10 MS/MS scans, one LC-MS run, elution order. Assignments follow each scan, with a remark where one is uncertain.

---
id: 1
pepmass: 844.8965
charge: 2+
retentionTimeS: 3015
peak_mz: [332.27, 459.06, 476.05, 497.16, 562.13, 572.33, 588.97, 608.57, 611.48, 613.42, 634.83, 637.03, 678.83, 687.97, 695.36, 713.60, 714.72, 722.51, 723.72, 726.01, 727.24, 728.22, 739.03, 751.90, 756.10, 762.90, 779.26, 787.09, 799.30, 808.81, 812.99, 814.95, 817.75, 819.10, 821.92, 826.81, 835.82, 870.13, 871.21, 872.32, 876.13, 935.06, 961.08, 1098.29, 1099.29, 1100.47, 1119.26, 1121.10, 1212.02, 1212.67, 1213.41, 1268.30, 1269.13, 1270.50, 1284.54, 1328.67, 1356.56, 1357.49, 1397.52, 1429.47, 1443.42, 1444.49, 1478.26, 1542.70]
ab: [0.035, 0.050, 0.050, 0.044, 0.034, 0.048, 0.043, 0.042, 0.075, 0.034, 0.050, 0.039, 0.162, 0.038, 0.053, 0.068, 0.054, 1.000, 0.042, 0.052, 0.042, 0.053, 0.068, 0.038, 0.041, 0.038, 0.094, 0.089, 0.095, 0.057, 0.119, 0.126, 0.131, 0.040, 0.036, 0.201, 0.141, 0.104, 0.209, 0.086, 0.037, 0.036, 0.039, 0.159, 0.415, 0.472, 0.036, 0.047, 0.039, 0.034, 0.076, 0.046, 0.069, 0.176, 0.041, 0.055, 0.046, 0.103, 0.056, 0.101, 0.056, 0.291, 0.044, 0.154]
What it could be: {"MISSGIC[Nethylmaleimide]GSDDHVLK with an M+2 precursor": "99%"}
Modified residues: N-ethylmaleimide on C7 | Explained intensity: 13% | Backbone bonds with an ion: 6 of 14 | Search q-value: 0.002 | Order taken from the database: M1-S4, D10-K15
Peaks accounted for:
m/z 476.05: b5+
m/z 588.97: b6+
m/z 634.83: y11++
m/z 799.30: b7-H2O+
m/z 812.99: y7+
m/z 835.82: precursor-NH3++
m/z 870.13: y8+
m/z 961.08: b9+
m/z 1098.29: y9+
m/z 1268.30: y11+

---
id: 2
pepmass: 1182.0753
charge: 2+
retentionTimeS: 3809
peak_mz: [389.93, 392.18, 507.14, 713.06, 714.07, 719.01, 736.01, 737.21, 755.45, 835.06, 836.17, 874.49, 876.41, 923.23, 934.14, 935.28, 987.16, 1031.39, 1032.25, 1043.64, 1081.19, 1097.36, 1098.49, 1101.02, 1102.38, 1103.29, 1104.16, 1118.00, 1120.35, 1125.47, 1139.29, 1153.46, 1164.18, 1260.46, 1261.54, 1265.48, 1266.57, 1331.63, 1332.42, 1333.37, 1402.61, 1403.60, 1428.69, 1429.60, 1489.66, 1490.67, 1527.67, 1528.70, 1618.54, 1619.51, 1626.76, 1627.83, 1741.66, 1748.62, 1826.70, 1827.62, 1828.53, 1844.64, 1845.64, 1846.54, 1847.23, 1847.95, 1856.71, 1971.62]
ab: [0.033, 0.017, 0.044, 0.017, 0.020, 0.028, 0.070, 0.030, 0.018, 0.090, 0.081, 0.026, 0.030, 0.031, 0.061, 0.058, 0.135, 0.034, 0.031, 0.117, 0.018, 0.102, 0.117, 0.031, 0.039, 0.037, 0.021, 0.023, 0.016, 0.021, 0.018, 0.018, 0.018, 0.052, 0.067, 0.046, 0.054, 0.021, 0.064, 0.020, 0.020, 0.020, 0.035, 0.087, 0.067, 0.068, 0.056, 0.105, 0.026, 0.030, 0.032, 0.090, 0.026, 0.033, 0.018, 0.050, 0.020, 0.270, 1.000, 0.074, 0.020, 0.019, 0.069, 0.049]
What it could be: {"IYLKPEESAAYYVVN[Deamidated]DDTSGK": "60%", "IYLKPEESAAYYVVNDDTSGK with an M+1 precursor": "30%"}
Peaks accounted for (top candidate):
m/z 507.14: y5+
m/z 836.17: y8+
m/z 923.23: y17++
m/z 935.28: y9+
m/z 987.16: y18++
m/z 1031.39: b9+
m/z 1043.64: y19++
m/z 1098.49: y10+
m/z 1102.38: b10+
m/z 1125.47: y20++
m/z 1261.54: y11+
m/z 1265.48: b11+
m/z 1332.42: y12+
m/z 1333.37: y12+ iso1
m/z 1428.69: b12+
m/z 1527.67: b13+
m/z 1619.51: y15+
m/z 1626.76: b14+
m/z 1741.66: b15+
m/z 1748.62: y16+
m/z 1827.62: y17-H2O+
m/z 1828.53: y17-H2O+ iso1
m/z 1845.64: y17+
m/z 1846.54: y17+ iso1
m/z 1856.71: b16+

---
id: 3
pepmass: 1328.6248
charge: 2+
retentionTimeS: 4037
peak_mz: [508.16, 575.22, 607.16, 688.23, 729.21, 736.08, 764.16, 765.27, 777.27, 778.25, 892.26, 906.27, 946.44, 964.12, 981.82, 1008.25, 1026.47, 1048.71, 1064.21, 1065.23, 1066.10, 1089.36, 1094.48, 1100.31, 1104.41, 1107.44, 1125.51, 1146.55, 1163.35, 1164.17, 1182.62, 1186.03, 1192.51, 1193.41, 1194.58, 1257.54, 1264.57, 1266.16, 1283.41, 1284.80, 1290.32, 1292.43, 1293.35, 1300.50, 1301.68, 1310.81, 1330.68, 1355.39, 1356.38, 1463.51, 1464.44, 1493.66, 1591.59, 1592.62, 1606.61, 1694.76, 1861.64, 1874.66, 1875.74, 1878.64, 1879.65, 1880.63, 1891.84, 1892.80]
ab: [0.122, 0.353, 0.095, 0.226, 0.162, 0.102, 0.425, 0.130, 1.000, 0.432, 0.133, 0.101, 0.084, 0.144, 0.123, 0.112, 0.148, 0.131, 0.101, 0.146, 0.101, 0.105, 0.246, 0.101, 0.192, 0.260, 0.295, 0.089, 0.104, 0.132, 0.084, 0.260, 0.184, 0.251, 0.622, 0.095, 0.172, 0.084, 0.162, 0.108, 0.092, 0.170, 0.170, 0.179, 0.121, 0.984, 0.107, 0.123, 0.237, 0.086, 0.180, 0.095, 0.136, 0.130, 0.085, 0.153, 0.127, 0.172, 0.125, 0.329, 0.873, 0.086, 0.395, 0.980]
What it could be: {"MHYQGFPTSNHYGATADGLVLGYR with an M+1 precursor": "85%", "something unlisted": "15%"}
Modified residues: none | Explained intensity: 32% | Backbone bonds with an ion: 10 of 23 | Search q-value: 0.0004 | Order taken from the database: M1-F6, P7-S9, G13-A14, T15-A16, G18-L19, L21-R24
Peaks accounted for:
m/z 508.16: y4+
m/z 607.16: y5+
m/z 764.16: b6+
m/z 765.27: b6+ iso1
m/z 777.27: y7+
m/z 778.25: y7+ iso1
m/z 892.26: y8+
m/z 946.44: y9-NH3+ or y18++
m/z 1163.35: b10+
m/z 1192.51: y12+
m/z 1283.41: b11-NH3+
m/z 1300.50: b11+
m/z 1301.68: b11+ iso1
m/z 1463.51: b12+
m/z 1591.59: b14+
m/z 1592.62: b14+ iso1
m/z 1606.61: y15+
m/z 1861.64: b17-NH3+
m/z 1878.64: b17+
m/z 1891.84: y18+

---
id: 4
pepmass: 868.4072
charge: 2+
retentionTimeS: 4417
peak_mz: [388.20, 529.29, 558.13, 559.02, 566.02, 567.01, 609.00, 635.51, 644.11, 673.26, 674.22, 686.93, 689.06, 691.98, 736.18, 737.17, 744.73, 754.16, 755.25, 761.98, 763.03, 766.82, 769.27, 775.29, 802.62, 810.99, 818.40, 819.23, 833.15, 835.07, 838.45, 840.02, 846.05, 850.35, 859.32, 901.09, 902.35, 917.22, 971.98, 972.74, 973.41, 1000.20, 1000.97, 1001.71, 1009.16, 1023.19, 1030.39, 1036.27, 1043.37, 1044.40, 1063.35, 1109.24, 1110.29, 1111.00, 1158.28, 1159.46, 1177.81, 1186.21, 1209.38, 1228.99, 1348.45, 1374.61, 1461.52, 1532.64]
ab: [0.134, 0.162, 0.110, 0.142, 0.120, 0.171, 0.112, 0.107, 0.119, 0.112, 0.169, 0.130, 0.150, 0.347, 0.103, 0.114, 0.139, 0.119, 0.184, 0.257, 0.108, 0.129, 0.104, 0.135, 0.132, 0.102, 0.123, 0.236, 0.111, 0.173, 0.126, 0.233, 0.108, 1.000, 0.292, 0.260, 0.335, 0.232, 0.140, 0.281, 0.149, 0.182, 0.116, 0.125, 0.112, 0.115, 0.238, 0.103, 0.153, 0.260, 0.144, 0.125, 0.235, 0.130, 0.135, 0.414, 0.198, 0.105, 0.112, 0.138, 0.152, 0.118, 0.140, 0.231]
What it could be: {"VFDSQDAAC[Nethylmaleimide]EGILGGK with an M+1 precursor": "99%"}
Modified residues: N-ethylmaleimide on C9 | Explained intensity: 14% | Backbone bonds with an ion: 6 of 15 | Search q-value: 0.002 | Order taken from the database: D3-Q5, E10-K16
Peaks accounted for:
m/z 559.02: b5-H2O+
m/z 673.26: y7+
m/z 674.22: b6-H2O+
m/z 691.98: b6+
m/z 744.73: y14++
m/z 818.40: y15++
m/z 901.09: y8+
m/z 1043.37: y10+
m/z 1158.28: y11+

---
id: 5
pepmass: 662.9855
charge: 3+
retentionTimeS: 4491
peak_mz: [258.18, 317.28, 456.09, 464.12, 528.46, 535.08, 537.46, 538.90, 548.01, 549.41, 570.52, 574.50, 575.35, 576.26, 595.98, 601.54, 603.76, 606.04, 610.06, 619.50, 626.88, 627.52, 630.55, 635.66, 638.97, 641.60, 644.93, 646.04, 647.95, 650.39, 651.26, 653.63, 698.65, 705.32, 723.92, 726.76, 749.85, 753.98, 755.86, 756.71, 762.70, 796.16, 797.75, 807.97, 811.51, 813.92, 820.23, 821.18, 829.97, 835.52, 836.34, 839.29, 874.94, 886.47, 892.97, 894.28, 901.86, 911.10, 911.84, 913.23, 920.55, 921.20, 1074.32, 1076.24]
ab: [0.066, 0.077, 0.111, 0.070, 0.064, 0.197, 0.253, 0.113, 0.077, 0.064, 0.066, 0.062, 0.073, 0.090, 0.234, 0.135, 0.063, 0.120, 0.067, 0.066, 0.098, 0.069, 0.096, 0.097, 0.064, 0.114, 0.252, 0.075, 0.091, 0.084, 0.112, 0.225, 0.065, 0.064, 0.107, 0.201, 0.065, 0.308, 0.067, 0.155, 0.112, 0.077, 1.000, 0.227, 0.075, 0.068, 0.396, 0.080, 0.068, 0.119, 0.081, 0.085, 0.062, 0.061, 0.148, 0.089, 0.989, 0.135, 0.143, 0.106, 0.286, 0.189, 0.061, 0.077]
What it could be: {"ALYPHMTVYDNM[Oxidation]AFGLK": "99%"}
Modified residues: oxidation on M12 | Precursor error: -1.6 ppm | Explained intensity: 40% | Backbone bonds with an ion: 9 of 16 | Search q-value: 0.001 | Order taken from the database: A1-L2, P4-V8, D10-N11, G15-L16
Peaks accounted for:
m/z 456.09: y8++
m/z 464.12: y4+
m/z 535.08: y5+
m/z 537.46: y9++
m/z 538.90: b9++
m/z 601.54: y15+++
m/z 653.63: b11++
m/z 726.76: b12++
m/z 762.70: b13++ or y13-H2O++
m/z 820.23: y14++
m/z 835.52: b14++
m/z 901.86: y15++
m/z 911.10: y8+
m/z 911.84: b16-H2O++
m/z 913.23: b8+
m/z 920.55: b16++
m/z 1074.32: y9+
m/z 1076.24: b9+

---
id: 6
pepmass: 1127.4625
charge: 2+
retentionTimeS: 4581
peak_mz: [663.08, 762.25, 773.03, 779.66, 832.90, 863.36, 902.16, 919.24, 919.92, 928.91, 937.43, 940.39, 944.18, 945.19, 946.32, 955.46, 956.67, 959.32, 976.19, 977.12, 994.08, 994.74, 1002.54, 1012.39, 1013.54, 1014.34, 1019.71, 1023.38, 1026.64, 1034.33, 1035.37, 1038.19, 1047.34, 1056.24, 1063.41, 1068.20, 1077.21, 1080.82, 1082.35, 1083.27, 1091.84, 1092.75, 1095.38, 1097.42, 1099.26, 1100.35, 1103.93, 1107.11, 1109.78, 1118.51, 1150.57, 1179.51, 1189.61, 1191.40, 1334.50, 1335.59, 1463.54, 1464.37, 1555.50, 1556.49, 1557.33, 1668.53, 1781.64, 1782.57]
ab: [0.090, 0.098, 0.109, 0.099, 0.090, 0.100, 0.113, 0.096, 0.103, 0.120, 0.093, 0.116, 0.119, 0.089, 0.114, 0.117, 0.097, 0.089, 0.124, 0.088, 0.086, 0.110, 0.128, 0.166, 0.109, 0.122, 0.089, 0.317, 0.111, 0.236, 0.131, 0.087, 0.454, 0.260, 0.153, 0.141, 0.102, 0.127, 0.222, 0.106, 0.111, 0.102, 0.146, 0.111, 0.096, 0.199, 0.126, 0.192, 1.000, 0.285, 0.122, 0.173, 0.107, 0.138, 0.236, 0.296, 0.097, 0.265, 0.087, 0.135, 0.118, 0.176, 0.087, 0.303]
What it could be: {"GEWVNGFEGSQDDYEYAMR with an M+1 precursor": "70%", "something unlisted": "30%"}
Peaks accounted for:
m/z 762.25: a7+
m/z 919.24: b8+
m/z 959.32: b9-NH3+
m/z 976.19: b9+
m/z 977.12: b9+ iso1
m/z 1063.41: b10+
m/z 1191.40: b11+
m/z 1334.50: y11+
m/z 1463.54: y12+
m/z 1781.64: y15+

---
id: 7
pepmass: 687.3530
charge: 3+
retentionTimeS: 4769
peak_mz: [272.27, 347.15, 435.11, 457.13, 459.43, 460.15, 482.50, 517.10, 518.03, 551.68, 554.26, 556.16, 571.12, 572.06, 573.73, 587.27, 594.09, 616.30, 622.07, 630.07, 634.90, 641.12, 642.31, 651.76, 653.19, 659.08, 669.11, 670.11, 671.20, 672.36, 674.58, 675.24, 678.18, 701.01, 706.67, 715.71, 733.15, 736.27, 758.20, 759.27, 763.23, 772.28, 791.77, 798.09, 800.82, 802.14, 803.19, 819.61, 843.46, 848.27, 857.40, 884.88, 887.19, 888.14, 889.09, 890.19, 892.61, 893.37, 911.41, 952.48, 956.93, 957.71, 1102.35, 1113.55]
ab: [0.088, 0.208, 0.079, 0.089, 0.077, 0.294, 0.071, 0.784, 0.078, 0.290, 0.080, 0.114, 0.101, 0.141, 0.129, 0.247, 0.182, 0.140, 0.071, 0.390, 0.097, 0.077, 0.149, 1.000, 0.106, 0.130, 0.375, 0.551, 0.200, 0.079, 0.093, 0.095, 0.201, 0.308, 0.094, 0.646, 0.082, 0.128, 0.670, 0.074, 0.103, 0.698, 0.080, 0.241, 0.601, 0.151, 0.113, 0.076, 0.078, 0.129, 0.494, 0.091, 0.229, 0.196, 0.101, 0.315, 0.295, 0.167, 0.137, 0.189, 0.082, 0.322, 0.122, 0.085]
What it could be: {"AFLAGHESFAAAEGAIGIAEK": "99%"}
Modified residues: none | Precursor error: -0.1 ppm | Explained intensity: 58% | Backbone bonds with an ion: 9 of 20 | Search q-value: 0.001 | Order taken from the database: A1-A11, G17-I18
Peaks accounted for:
m/z 347.15: y3+
m/z 460.15: y4+ or b5+
m/z 517.10: y5+
m/z 518.03: y5+ iso1
m/z 551.68: b11++
m/z 587.27: b12++
m/z 630.07: y6+
m/z 651.76: b13++
m/z 701.01: y7+
m/z 706.67: b15-H2O++
m/z 715.71: b15++
m/z 758.20: y8+
m/z 759.27: y8+ iso1
m/z 763.23: b16-H2O++
m/z 772.28: b16++
m/z 800.82: y16++ or b17++
m/z 848.27: b18-H2O++
m/z 857.40: b18++
m/z 887.19: y9+
m/z 892.61: b19++
m/z 957.71: b20++
m/z 1102.35: b11+

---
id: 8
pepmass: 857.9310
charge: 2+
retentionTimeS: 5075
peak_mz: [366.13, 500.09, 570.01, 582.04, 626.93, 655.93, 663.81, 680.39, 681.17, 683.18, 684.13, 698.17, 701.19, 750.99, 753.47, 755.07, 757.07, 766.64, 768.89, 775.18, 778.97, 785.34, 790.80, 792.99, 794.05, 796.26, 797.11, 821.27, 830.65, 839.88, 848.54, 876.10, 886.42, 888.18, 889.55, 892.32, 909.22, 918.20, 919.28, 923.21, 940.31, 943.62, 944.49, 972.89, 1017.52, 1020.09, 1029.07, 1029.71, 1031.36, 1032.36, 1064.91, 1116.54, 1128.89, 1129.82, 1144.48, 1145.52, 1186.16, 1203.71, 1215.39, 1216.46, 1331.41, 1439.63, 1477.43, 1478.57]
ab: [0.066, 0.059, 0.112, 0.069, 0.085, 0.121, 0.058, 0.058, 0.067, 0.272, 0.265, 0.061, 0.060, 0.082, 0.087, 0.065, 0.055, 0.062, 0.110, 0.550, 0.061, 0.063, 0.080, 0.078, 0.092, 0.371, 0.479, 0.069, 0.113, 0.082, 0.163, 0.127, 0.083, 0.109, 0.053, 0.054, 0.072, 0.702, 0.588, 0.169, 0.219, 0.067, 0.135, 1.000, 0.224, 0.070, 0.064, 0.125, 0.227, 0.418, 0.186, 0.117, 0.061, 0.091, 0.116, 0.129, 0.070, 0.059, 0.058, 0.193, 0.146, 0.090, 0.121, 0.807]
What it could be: {"HVFDAIIPAEMVDEK with an M+1 precursor": "70%", "something unlisted": "30%"}
Peaks accounted for:
m/z 366.13: b3-H2O+
m/z 570.01: b5+
m/z 683.18: b6+
m/z 796.26: b7+
m/z 821.27: y7+
m/z 848.54: precursor-H2O++
m/z 918.20: y8+
m/z 1031.36: y9+
m/z 1144.48: y10+
m/z 1215.39: y11+
m/z 1477.43: y13+

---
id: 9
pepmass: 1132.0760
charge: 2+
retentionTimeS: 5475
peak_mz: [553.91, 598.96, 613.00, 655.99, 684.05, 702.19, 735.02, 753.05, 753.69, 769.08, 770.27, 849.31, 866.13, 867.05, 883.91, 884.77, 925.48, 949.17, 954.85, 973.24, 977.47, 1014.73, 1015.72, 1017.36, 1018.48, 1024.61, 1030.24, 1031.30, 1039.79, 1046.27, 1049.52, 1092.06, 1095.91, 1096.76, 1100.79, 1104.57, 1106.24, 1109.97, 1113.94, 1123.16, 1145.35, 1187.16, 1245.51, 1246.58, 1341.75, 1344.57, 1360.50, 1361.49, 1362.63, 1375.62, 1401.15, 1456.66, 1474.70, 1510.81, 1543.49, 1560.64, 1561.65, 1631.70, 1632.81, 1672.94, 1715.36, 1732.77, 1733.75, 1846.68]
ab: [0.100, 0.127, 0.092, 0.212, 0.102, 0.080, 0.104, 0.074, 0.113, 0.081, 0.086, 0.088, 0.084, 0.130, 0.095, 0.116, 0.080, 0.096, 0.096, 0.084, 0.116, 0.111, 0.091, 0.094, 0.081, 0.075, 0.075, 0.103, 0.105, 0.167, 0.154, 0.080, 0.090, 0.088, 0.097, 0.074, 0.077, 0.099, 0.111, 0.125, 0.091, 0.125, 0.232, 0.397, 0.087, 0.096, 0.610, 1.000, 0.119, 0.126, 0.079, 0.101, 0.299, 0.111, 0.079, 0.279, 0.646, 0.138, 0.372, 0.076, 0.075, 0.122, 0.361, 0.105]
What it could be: {"IATMLTASIDTNNFLTEAHAK with an M+1 precursor": "65%", "IATMLTASIDTNN[Deamidated]FLTEAHAK": "15%", "IATMLTASIDTN[Deamidated]NFLTEAHAK": "10%"}
Peaks accounted for (top candidate):
m/z 702.19: b7+
m/z 867.05: y16++
m/z 1017.36: b10+
m/z 1245.51: y11+
m/z 1360.50: y12+
m/z 1543.49: y14-NH3+
m/z 1560.64: y14+
m/z 1631.70: y15+
m/z 1732.77: y16+

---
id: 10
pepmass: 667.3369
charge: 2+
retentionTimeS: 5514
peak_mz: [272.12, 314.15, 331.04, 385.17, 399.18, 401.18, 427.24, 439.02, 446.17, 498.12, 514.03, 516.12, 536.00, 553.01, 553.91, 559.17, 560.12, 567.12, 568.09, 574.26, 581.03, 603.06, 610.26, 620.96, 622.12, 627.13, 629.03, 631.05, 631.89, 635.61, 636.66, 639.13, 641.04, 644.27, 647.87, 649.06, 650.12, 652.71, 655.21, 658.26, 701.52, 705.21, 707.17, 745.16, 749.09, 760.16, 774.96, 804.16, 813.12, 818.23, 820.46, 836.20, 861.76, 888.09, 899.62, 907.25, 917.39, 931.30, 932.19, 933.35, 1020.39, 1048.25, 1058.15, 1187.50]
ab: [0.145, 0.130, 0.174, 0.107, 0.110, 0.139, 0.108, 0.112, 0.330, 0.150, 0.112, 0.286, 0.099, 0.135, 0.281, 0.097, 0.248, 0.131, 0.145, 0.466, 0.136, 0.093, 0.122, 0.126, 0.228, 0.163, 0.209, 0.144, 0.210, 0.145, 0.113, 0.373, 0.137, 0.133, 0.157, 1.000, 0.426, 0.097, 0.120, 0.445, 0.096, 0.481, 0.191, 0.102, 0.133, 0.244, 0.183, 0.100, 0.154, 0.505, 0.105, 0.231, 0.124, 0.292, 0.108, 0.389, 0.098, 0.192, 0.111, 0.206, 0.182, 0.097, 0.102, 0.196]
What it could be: {"N[Deamidated]ATDILMQGLEK": "95%"}
Modified residues: deamidation on N1 | Precursor error: -0.2 ppm | Explained intensity: 31% | Backbone bonds with an ion: 6 of 11 | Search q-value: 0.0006 | Order taken from the database: N1-D4, G9-E11
Peaks accounted for:
m/z 446.17: y4+
m/z 498.12: b5-H2O+
m/z 516.12: b5+
m/z 574.26: y5+
m/z 629.03: b6+
m/z 658.26: precursor-H2O++
m/z 705.21: y6+
m/z 760.16: b7+
m/z 818.23: y7+
m/z 888.09: b8+
m/z 931.30: y8+
m/z 932.19: y8+ iso1
m/z 1187.50: b11+

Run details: Peptides were produced with trypsin as the protease. The measurements used Orbitrap Fusion Lumos as the mass spectrometer and CID for fragmentation. Fragment masses are of low resolution, good to about 0.5 m/z.